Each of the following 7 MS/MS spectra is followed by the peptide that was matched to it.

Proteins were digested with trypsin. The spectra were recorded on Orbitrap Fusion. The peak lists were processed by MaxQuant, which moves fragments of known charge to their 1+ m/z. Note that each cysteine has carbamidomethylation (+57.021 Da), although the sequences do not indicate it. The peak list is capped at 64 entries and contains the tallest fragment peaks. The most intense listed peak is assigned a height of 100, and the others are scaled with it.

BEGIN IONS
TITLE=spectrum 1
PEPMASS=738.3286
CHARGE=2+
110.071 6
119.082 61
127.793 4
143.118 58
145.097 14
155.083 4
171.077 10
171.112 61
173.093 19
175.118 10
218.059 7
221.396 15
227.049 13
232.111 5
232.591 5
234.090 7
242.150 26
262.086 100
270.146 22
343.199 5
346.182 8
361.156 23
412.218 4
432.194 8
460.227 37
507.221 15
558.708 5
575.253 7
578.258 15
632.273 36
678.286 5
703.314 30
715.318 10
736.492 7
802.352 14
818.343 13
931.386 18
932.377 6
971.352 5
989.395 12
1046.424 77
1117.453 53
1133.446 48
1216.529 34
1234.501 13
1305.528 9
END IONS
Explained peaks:
m/z 175.12: y1 +R
m/z 346.18: y3 +GN
m/z 460.23: y4 +N
m/z 575.25: y5 +D
m/z 632.27: y6 +G
m/z 703.31: y7 +A
m/z 818.34: y8 +D
m/z 932.38: y9 +N
m/z 989.40: y10 +G
m/z 1046.42: y11 +G
m/z 1133.45: y12 +S
m/z 1234.50: y13 +T
m/z 1305.53: y14 +A
m/z 171.11: b2 +GI
m/z 242.15: b3 +A
m/z 343.20: b4 +T
m/z 558.71: y12-17^2+
m/z 412.22: b5-18
m/z 143.12: a2
m/z 145.10: int(AT-28)
m/z 173.09: int(AT)
Hits: {"GIATSGGNDAGDNGNR": "99%"}
Mods: none
Elemental formula: C55H90N22O26
Share of listed intensity explained: 52%
Bond coverage: 13 of 15
Precursor neutral mass: 1474.643 Da

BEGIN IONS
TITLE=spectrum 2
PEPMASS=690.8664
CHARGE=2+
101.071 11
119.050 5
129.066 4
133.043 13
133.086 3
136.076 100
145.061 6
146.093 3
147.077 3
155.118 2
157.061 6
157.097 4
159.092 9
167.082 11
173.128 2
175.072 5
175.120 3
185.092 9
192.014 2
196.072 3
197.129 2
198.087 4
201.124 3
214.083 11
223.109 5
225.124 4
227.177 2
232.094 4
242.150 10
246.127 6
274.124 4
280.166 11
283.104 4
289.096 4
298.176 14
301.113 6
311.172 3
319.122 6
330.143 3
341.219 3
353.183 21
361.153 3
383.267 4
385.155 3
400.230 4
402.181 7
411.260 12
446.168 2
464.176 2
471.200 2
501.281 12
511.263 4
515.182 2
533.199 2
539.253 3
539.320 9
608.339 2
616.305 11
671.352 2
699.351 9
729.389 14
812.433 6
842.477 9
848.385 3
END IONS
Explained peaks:
m/z 175.12: y1 +R
m/z 400.23: y3 +PQ
m/z 501.28: y4 +T
m/z 616.31: y5 +D
m/z 729.39: y6 +I
m/z 842.48: y7 +L
m/z 225.12: b2 +(-17.03)-QL
m/z 353.18: b3 +Q
m/z 197.13: a2
m/z 101.07: Q immonium
m/z 159.09: W immonium
Hits: {"(-17.03)-QLQWLIDTPQR": "99%"}
Mods: cyclisation to pyroglutamate on the N-terminus
Elemental formula: C63H97N17O18
Share of listed intensity explained: 22%
Bond coverage: 8 of 10
Precursor neutral mass: 1379.718 Da

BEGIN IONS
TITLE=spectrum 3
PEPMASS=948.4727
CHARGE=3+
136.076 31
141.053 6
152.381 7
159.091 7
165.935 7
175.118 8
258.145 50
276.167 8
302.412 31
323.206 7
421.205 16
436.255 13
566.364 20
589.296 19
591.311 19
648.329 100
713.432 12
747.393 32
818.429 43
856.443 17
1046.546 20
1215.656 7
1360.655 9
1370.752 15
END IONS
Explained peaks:
m/z 175.12: y1 +R
m/z 276.17: y2 +T
m/z 591.31: y5 +SEV
m/z 648.33: y6 +G
m/z 747.39: y7 +V
m/z 818.43: y8 +A
m/z 1046.55: y10 +VE
m/z 1360.66: y14
m/z 258.15: b3 +SGL
m/z 421.21: b4 +Y
m/z 589.30: b6 +PA
m/z 856.44: b9 +PGL
m/z 436.26: int(PAPGL)
m/z 136.08: Y immonium
Hits: {"SGLYPAPGLPSGLGSEGAGEVEAVGSEVTR": "90%"}
Mods: none
Elemental formula: C122H195N33O45
Share of listed intensity explained: 76%
Bond coverage: 12 of 29
Precursor neutral mass: 2842.396 Da

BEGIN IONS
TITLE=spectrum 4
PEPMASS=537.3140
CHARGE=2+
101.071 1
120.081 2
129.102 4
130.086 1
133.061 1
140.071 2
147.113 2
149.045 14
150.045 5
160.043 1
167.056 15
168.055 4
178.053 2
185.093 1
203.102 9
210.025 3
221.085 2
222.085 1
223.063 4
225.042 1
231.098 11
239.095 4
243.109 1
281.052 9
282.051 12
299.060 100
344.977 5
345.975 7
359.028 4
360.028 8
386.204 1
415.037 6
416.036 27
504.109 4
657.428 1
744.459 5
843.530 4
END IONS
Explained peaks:
m/z 147.11: y1 +K
m/z 657.43: y7
m/z 744.46: y8 +S
m/z 843.53: y9 +V
m/z 231.10: b2 +TE
m/z 129.10: y1-18
m/z 130.09: y1-17
m/z 203.10: a2
Hits: {"TEVSGGLAIVK": "90%"}
Mods: none
Elemental formula: C47H84N12O16
Share of listed intensity explained: 13%
Bond coverage: 4 of 10
Precursor neutral mass: 1072.613 Da

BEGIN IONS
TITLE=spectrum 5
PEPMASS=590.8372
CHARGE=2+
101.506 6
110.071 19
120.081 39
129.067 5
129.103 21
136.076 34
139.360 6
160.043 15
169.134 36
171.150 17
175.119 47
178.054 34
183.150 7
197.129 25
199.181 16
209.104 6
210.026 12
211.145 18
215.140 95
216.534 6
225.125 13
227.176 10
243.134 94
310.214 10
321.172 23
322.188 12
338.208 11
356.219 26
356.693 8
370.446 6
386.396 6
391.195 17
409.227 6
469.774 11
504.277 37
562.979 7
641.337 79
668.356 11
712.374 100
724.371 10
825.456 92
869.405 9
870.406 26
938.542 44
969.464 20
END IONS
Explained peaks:
m/z 175.12: y1 +R
m/z 391.20: y3 +SE
m/z 504.28: y4 +L
m/z 641.34: y5 +H
m/z 321.17: y5^2+
m/z 712.37: y6 +A
m/z 356.69: y6^2+
m/z 825.46: y7 +L
m/z 938.54: y8 +I
m/z 469.77: y8^2+
m/z 243.13: b2 +EL
m/z 356.22: b3 +I
m/z 225.13: b2-18
m/z 338.21: b3-18
m/z 215.14: a2
m/z 199.18: int(LI-28)
m/z 209.10: int(AH)
m/z 227.18: int(LI)
m/z 322.19: int(LAH)
m/z 110.07: H immonium
Hits: {"ELILAHLSER": "99%"}
Mods: none
Elemental formula: C52H89N15O16
Share of listed intensity explained: 66%
Bond coverage: 7 of 9
Precursor neutral mass: 1179.660 Da

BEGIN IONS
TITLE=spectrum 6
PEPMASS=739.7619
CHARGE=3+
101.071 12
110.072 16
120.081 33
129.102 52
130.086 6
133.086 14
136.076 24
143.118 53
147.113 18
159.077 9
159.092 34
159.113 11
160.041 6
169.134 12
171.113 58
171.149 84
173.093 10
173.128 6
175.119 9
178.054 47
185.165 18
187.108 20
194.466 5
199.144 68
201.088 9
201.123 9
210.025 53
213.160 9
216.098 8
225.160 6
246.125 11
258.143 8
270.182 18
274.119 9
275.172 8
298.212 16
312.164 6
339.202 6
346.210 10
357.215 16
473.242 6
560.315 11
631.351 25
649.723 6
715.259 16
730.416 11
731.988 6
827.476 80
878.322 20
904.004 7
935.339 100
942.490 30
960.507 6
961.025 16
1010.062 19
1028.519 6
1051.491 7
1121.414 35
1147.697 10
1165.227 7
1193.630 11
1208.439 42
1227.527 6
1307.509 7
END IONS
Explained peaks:
m/z 175.12: y1 +R
m/z 560.32: y5
m/z 631.35: y6 +A
m/z 730.42: y7 +V
m/z 827.48: y8 +P
m/z 942.49: y9 +D
m/z 904.00: y17^2+
m/z 1010.06: y19^2+ +VL
m/z 199.14: b2 +VV
m/z 298.21: b3 +V
m/z 1147.70: b11
m/z 171.15: a2
m/z 258.14: int(ASV)
m/z 270.18: int(VLG)
m/z 339.20: int(PVAA)
m/z 357.22: int(LKD)
m/z 101.07: Q immonium
Hits: {"VVVLGRPPESLKDPVAASVQR": "99%"}
Mods: none
Elemental formula: C98H169N29O29
Share of listed intensity explained: 33%
Bond coverage: 10 of 20
Precursor neutral mass: 2216.264 Da

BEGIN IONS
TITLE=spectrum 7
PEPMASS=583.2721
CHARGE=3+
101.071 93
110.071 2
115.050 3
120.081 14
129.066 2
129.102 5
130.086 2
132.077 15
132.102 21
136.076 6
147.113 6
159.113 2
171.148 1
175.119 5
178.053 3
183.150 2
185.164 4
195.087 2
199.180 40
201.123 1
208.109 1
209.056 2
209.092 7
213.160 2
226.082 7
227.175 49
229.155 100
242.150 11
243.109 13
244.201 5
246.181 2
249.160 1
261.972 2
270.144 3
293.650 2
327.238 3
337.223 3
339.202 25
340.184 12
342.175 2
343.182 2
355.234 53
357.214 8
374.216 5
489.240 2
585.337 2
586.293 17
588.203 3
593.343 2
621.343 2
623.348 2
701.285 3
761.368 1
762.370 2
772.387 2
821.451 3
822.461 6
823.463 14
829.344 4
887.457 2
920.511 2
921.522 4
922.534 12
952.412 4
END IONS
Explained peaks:
m/z 175.12: y1 +R
m/z 374.22: y3 +AQ
m/z 489.24: y4 +D
m/z 586.29: y5 +P
m/z 293.65: y5^2+
m/z 343.18: y6^2+ +V
m/z 772.39: y7 +S
m/z 195.09: b2 +GH
m/z 588.20: b5 +YDD
m/z 701.29: b6 +L
m/z 829.34: b7 +Q
m/z 101.07: Q immonium
m/z 110.07: H immonium
m/z 120.08: F immonium
m/z 136.08: Y immonium
Hits: {"GHYDDLQFSVPDAQR": "90%"}
Mods: none
Elemental formula: C76H110N22O26
Share of listed intensity explained: 25%
Bond coverage: 10 of 14
Precursor neutral mass: 1746.794 Da